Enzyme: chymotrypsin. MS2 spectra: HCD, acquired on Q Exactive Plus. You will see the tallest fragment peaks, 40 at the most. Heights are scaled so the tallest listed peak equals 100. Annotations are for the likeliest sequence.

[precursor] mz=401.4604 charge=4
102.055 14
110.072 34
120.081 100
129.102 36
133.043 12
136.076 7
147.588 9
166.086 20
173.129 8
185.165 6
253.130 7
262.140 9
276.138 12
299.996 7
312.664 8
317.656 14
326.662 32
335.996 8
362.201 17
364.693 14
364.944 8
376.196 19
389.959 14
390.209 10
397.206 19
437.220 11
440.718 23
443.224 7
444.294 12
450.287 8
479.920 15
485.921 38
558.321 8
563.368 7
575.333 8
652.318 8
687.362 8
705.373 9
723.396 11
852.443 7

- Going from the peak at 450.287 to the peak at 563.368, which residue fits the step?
  The residue mass of leucine or isoleucine (L/I) is 113.084, which matches the gap of 113.081.

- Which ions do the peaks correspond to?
  166.086: y1; 450.287: y3; 563.368: y4; 723.396: y5; 362.201: y5++; 852.443: y6; 147.588: b2++; 276.138: b4++; 652.318: b5; 326.662: b5++; 376.196: b6++; 440.718: b7++; 437.220: b10+++; 479.920: b11+++; 317.656: b5-H2O++; 397.206: prec-NH3++++; 558.321: int. C[+57.0215]LRK; 102.055: imm E; 110.072: imm H; 120.081: imm F; 133.043: imm C(cam)

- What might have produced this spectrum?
  HRQETVEC[+57.0215]LRKF
How sure: 99%

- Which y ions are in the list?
  y1, y3, y4, y5 and y6.

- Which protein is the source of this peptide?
  Calcium/calmodulin-dependent protein kinase type II subunit gamma (CAMK2G, Q13555), residues 283 to 294.

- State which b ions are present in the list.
  b2, b4, b5, b6, b7, b10 and b11.

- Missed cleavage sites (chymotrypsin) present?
  1 left uncut: after L9.